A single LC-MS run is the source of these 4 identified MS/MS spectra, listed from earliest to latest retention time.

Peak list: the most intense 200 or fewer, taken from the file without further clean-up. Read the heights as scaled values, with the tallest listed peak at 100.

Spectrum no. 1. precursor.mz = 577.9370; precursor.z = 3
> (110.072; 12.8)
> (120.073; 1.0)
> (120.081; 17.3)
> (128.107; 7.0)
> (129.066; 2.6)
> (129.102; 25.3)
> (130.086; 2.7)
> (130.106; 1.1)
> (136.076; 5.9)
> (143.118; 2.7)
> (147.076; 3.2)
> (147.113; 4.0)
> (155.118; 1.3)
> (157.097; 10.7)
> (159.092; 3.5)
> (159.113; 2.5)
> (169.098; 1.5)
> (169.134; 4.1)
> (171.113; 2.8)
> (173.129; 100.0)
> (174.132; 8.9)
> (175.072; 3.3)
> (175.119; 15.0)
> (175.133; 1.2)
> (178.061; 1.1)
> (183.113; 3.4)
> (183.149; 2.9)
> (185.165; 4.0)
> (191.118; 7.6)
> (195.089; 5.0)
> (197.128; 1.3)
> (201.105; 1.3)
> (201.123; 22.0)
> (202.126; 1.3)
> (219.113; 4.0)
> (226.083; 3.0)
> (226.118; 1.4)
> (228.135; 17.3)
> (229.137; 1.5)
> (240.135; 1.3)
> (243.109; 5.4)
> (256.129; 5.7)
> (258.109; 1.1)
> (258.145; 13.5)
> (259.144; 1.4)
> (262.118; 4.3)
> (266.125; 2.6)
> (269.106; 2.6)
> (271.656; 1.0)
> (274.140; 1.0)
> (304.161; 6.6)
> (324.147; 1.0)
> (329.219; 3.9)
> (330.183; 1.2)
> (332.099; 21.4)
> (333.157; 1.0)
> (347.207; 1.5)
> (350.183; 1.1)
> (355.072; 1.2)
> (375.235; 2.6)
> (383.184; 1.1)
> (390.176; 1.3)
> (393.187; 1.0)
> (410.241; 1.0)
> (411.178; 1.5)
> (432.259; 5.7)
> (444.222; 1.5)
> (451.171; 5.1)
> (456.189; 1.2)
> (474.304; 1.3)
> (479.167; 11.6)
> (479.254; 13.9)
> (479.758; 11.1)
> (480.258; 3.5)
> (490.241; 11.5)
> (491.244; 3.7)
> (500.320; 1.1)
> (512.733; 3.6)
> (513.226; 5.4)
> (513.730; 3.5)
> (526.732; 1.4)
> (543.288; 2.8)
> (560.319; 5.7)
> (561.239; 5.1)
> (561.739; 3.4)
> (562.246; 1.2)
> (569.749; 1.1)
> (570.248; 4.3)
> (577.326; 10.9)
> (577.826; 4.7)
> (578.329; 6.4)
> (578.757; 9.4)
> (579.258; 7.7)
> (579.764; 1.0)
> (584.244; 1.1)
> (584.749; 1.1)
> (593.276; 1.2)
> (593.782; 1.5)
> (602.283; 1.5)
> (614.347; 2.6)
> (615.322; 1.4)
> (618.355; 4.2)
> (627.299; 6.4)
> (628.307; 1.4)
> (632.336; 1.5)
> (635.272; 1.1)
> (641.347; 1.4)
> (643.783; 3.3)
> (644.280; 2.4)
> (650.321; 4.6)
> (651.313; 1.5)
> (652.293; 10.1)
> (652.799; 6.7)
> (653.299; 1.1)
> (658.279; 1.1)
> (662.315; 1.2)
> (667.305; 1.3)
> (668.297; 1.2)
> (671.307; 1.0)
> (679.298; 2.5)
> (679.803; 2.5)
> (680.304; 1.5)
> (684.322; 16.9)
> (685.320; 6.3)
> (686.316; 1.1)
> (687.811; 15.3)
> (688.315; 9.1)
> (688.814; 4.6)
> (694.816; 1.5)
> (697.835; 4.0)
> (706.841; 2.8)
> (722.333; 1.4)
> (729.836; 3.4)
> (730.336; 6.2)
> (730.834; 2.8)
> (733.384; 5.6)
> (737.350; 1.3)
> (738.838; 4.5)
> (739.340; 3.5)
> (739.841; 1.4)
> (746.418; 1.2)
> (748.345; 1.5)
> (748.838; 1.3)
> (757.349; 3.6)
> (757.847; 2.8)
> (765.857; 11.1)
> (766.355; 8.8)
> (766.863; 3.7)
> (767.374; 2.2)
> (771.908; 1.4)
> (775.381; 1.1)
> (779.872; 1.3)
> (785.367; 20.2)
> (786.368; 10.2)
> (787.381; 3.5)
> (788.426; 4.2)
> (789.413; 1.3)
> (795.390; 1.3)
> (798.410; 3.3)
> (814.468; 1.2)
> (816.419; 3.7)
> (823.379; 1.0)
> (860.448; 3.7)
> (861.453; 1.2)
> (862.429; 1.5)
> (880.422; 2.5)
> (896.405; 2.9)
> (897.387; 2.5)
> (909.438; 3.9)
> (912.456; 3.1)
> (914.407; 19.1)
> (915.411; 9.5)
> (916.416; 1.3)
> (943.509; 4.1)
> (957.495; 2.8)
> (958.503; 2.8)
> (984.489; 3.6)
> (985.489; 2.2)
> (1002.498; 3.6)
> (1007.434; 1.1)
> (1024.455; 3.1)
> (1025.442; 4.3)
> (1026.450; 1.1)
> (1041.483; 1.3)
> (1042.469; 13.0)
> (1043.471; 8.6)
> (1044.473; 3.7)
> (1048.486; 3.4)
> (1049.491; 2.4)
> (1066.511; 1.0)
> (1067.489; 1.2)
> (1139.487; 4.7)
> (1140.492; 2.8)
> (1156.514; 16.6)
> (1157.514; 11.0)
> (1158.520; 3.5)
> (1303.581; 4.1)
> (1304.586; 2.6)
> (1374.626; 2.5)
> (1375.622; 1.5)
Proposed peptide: TVGVAFNQETGHWER via the M+1 peak
How sure: 90%
Runners-up: nothing close
Formula: C76H111N23O24; Bond coverage: 13 of 14; From protein: Activating molecule in BECN1-regulated autophagy protein 1 (AMBRA1, Q9C0C7); Position in protein: 645-659; Precursor neutral mass: 1730.789 Da (M+1 peak); Residues whose order the peaks leave open: T1-V2
Peaks accounted for:
- y1, 175.12
- y2, 304.16
- y3, 490.24
- y4, 627.30
- y5, 684.32
- y6, 785.37
- y6++, 393.19
- y7, 914.41
- y8, 1042.47
- y9, 1156.51
- y10, 1303.58
- y10++, 652.29
- y11, 1374.63
- y11++, 687.81
- y12++, 737.35
- y13++, 765.86
- b2, 201.12
- b3, 258.15
- y7-H2O, 896.41
- y7-NH3, 897.39
- y8-H2O, 1024.46
- y8-NH3, 1025.44
- y8-H2O++, 512.73
- y8-NH3++, 513.23
- y9-NH3, 1139.49
- y9-H2O++, 569.75
- y9-NH3++, 570.25
- y10-NH3++, 643.78
- y11-NH3++, 679.30
- y13-NH3++, 757.35
- b2-H2O, 183.11
- b3-H2O, 240.14
- b5-H2O, 410.24
- a2, 173.13
- VG-CO internal, 129.10
- VA-CO internal, 143.12
- VG internal, 157.10
- VA internal, 171.11
- AF-CO internal, 191.12
- GH internal, 195.09
- AF internal, 219.11
- GVA internal, 228.14
- NQ internal, 243.11
- QE internal, 258.11
- FN internal, 262.12
- HW internal, 324.15
- AFN internal, 333.16
- FNQ internal, 390.18
- immonium H, 110.07
- immonium F, 120.08
- immonium W, 159.09
- VG-CO internal 13C, 130.11
- a2 13C, 174.13
- b2 13C, 202.13
- GVA internal 13C, 229.14
- y3 13C, 491.24
- y8-NH3++ 13C, 513.73
- y4 13C, 628.31
- y10-NH3++ 13C, 644.28
- y10++ 13C, 652.80
- y10++ 13C2, 653.30
- y11-NH3++ 13C, 679.80
- y11-NH3++ 13C2, 680.30
- y5 13C, 685.32
- y11++ 13C, 688.32
- y11++ 13C2, 688.81
- y13-NH3++ 13C, 757.85
- y13++ 13C, 766.36
- y13++ 13C2, 766.86
- y6 13C, 786.37
- y7 13C, 915.41
- y7 13C2, 916.42
- y8-NH3 13C, 1026.45
- y8 13C, 1043.47
- y8 13C2, 1044.47
- y9-NH3 13C, 1140.49
- y9 13C, 1157.51
- y9 13C2, 1158.52
- y10 13C, 1304.59
- y11 13C, 1375.62

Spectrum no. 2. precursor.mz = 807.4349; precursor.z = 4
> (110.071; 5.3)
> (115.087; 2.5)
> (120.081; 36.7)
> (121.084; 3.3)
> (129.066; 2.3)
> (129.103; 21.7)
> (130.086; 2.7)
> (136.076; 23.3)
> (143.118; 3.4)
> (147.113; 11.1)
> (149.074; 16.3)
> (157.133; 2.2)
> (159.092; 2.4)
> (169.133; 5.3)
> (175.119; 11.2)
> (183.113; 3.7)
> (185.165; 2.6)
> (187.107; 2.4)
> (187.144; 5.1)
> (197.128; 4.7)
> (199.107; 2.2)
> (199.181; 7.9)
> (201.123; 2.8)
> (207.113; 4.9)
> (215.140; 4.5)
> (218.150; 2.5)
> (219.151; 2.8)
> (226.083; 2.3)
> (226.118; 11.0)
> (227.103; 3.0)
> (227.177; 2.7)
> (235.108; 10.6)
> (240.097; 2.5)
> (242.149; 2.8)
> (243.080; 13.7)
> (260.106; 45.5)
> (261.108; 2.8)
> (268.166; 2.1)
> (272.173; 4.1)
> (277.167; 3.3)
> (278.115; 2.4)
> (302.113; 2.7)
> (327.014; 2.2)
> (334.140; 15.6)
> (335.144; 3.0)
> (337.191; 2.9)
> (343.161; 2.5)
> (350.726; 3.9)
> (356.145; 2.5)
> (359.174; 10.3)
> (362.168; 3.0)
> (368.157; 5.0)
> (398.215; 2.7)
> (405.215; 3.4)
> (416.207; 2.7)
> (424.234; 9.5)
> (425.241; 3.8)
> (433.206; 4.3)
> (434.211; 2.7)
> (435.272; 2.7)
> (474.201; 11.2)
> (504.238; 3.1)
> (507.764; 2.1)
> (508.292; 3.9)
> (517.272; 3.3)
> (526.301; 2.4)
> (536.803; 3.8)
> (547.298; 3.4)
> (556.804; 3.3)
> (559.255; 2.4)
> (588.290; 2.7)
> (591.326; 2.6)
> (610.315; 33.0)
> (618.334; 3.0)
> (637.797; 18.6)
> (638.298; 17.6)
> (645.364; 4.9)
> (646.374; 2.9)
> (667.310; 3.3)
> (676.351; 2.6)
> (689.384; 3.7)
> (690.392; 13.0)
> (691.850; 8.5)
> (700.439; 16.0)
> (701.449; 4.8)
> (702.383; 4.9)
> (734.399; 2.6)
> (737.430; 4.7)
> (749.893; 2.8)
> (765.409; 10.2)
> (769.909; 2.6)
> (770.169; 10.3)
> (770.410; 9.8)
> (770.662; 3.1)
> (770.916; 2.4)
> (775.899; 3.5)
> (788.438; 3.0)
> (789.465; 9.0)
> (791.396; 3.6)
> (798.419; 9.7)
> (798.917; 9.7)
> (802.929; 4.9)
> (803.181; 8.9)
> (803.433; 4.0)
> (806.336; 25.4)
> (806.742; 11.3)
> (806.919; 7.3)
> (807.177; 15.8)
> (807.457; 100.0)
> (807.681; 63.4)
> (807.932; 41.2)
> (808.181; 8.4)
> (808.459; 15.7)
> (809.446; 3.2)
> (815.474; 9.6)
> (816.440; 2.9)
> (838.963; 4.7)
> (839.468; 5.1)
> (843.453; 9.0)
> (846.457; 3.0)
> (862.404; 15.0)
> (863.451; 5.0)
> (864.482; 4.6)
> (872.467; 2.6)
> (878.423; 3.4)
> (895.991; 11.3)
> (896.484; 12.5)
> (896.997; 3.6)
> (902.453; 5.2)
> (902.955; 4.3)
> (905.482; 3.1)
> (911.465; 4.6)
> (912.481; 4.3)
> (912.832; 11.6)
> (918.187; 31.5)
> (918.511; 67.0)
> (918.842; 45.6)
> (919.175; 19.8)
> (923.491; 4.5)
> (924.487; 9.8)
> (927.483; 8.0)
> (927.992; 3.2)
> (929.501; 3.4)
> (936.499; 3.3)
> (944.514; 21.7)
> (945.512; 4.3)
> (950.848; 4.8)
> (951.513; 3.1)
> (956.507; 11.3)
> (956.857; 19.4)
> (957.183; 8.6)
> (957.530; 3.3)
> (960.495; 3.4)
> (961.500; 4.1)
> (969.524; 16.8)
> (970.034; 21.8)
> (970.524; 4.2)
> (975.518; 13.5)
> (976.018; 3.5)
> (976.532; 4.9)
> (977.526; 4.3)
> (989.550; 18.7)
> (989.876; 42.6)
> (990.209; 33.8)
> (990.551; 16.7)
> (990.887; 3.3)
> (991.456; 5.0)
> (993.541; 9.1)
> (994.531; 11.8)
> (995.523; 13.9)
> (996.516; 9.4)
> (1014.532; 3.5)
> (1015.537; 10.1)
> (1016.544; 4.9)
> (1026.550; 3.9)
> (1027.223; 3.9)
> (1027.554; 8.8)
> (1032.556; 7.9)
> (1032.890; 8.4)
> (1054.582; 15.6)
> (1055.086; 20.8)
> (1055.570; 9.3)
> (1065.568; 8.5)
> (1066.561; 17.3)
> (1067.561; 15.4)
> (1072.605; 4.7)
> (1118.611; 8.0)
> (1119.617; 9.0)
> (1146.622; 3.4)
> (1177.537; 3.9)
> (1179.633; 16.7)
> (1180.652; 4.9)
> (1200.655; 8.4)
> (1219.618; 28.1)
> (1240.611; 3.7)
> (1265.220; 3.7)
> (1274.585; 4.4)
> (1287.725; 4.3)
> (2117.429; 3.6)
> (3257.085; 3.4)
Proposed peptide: MQVDPQKYKGIFNGFSVTLKEDGVRGLAK via the M+1 peak
How sure: 90%
Runners-up: nothing close
Formula: C145H233N39O42S; Bond coverage: 15 of 28; From protein: Solute carrier family 25 member 3 (SLC25A3, Q00325); Position in protein: 93-121; Precursor neutral mass: 3225.710 Da (M+1 peak); Residues whose order the peaks leave open: M1-Q2, P5-Y8, G14-L19, G23-L27
Peaks accounted for:
- y1, 147.11
- y2, 218.15
- y7, 700.44
- y7++, 350.73
- y8, 815.47
- y9, 944.51
- y10, 1072.61
- y10++, 536.80
- y16++, 838.96
- y17++, 895.99
- y18++, 969.52
- y20++, 1054.58
- y21++, 1118.61
- y25+++, 918.19
- y26+++, 956.51
- y27+++, 989.55
- b2, 260.11
- b3, 359.17
- b4, 474.20
- b10++, 588.29
- b13+++, 517.27
- b28+++, 1027.22
- y1-H2O, 129.10
- y1-NH3, 130.09
- y2-NH3, 201.12
- y9-NH3, 927.48
- y10-NH3, 1055.57
- b2-NH3, 243.08
- b17-H2O++, 961.50
- parent-NH3++++, 802.93
- parent++++, 807.18
- GLA internal, 242.15
- QVD internal, 343.16
- immonium F, 120.08
- immonium Y, 136.08
- immonium F 13C, 121.08
- b2 13C, 261.11
- y7 13C, 701.45
- parent-NH3++++ 13C, 803.18
- parent-NH3++++ 13C2, 803.43
- y16++ 13C, 839.47
- y9 13C, 945.51
- y18++ 13C, 970.03
- y27+++ 13C, 989.88
- y27+++ 13C2, 990.21
- y27+++ 13C3, 990.55
- b28+++ 13C, 1027.55
- y20++ 13C, 1055.09

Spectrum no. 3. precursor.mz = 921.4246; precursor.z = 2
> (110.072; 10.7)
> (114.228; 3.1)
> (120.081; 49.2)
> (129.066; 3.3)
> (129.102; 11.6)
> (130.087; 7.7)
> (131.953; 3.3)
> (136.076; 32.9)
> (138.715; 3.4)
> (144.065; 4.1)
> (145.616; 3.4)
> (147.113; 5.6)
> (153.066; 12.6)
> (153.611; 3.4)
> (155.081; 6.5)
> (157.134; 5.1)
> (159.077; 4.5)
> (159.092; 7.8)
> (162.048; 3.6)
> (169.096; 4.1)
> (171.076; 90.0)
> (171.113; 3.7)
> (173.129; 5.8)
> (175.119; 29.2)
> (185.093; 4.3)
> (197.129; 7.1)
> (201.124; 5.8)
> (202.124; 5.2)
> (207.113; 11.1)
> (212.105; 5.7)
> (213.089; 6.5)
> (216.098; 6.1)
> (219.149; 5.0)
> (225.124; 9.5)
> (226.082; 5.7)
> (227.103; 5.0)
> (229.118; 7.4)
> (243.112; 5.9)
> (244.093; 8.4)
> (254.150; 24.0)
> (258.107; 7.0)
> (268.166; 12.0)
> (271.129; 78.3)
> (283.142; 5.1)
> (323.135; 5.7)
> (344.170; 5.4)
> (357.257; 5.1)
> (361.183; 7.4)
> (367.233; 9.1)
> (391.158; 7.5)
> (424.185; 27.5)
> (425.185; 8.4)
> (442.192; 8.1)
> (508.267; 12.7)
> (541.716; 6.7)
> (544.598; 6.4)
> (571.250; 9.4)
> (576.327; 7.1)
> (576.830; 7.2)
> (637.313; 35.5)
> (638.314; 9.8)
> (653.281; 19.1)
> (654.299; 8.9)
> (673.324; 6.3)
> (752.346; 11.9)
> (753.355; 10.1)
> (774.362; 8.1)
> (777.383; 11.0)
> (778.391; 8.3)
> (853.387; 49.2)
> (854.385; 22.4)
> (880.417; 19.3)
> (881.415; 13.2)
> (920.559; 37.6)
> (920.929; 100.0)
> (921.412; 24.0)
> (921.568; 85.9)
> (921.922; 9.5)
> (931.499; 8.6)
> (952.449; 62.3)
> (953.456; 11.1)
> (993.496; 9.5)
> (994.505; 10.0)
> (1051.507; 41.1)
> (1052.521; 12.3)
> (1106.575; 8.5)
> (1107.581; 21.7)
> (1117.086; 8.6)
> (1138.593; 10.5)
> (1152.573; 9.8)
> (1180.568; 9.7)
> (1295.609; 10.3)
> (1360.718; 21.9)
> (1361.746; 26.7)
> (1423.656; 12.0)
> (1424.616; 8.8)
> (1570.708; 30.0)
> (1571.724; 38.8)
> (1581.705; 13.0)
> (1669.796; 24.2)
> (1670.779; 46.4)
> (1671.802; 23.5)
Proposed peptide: [Carbamyl]-EVFENEVVTDEFWR
How sure: 99%
Runners-up: nothing close
Formula: C83H116N20O28; Bond coverage: 11 of 13; From protein: Vitamin K-dependent protein Z (PROZ, P22891); Position in protein: 70-83; Precursor neutral mass: 1840.835 Da; Residues whose order the peaks leave open: E4-N5, F12-W13
Peaks accounted for:
- y1, 175.12
- y3, 508.27
- y4, 637.31
- y5, 752.35
- y6, 853.39
- y7, 952.45
- y8, 1051.51
- y9, 1180.57
- y11, 1423.66
- y12, 1570.71
- y13, 1669.80
- y2-NH3, 344.17
- immonium F, 120.08
- immonium W, 159.09
- y4 13C, 638.31
- y5 13C, 753.36
- y6 13C, 854.39
- y7 13C, 953.46
- y12 13C, 1571.72

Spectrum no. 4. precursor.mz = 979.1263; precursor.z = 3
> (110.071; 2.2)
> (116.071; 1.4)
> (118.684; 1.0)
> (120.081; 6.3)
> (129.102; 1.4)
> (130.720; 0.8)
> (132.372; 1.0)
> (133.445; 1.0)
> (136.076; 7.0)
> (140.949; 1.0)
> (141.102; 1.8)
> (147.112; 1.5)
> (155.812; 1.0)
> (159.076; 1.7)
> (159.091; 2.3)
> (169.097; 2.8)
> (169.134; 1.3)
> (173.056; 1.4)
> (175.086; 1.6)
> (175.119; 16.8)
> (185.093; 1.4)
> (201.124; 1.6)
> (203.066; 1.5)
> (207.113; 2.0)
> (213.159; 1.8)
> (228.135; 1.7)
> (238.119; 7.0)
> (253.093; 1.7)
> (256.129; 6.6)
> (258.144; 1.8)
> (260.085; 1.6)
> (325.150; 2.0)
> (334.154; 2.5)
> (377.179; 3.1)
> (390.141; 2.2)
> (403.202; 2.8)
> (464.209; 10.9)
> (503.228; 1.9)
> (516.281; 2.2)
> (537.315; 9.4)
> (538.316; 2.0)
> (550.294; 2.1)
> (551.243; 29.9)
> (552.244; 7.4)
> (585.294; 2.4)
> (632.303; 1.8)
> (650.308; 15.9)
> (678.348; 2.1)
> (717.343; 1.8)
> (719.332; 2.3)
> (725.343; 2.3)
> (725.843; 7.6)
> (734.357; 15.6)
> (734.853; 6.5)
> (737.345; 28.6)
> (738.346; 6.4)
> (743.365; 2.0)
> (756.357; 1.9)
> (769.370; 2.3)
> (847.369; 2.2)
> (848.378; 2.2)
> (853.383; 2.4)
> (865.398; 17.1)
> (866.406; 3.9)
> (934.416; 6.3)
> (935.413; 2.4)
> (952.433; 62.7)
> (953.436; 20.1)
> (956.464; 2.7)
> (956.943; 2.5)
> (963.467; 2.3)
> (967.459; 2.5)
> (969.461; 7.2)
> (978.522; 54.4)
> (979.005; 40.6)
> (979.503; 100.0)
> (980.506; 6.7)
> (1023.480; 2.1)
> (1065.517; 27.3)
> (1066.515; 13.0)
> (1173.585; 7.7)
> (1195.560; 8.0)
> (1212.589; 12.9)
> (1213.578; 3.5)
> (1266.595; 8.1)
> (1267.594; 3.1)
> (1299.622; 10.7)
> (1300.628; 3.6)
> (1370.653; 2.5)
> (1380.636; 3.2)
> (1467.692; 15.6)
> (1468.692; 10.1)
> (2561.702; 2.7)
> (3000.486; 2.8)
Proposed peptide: GDSDTLGALHDLANSPASFLSQSVSSSDR via the M+1 peak
How sure: 90%
Runners-up: nothing close
Formula: C121H192N36O49; Bond coverage: 20 of 28; From protein: HAUS augmin-like complex subunit 6 (HAUS6, Q7Z4H7); Position in protein: 445-473; Precursor neutral mass: 2934.357 Da (M+1 peak); Residues whose order the peaks leave open: G1-D2, D4-L6, G7-H10, D11-L12, S27-D28
Peaks accounted for:
- y1, 175.12
- y3, 377.18
- y4, 464.21
- y5, 551.24
- y6, 650.31
- y7, 737.35
- y8, 865.40
- y9, 952.43
- y10, 1065.52
- y11, 1212.59
- y12, 1299.62
- y13, 1370.65
- y14++, 734.36
- y23++, 1173.59
- b2, 173.06
- b3, 260.09
- b10, 967.46
- b12, 1195.56
- b13, 1266.60
- b14, 1380.64
- b15, 1467.69
- y6-H2O, 632.30
- y7-H2O, 719.33
- y9-H2O, 934.42
- y14-NH3++, 725.84
- y15-NH3++, 769.37
- b15-H2O++, 725.34
- b18-NH3++, 853.38
- PA-CO internal, 141.10
- AS internal, 159.08
- PA internal, 169.10
- SP internal, 185.09
- LS internal, 201.12
- DS internal, 203.07
- SPA-H2O internal, 238.12
- HD internal, 253.09
- SPA internal, 256.13
- PASFL internal, 516.28
- immonium H, 110.07
- immonium F, 120.08
- y5 13C, 552.24
- y14++ 13C, 734.85
- y7 13C, 738.35
- y8 13C, 866.41
- y9-H2O 13C, 935.41
- y9 13C, 953.44
- y10 13C, 1066.52
- b13 13C, 1267.59
- y12 13C, 1300.63
- b15 13C, 1468.69

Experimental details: Derived from Homo sapiens. Protease: trypsin. Method used for fragmentation: HCD.